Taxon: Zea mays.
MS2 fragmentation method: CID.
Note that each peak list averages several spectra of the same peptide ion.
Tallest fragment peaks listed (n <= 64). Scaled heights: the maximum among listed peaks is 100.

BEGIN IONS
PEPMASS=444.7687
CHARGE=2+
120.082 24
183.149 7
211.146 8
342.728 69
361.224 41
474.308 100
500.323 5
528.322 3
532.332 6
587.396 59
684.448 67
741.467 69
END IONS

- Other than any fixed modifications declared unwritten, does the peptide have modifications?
  No, none to report.

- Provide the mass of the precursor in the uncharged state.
  887.523 Da; that is (m/z − 1.00728) times 2.

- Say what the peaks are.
  y3 +SVR at 361.224; y4 +L at 474.308; y5 +L at 587.396; y6 +P at 684.448; y6^2 at 342.728; y7 +G at 741.467; b5 at 528.322; a5 at 500.323; int PL-CO at 183.149; int PL at 211.146; Imm-F at 120.082

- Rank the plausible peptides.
  FGPLLSVR
Confidence: 0.99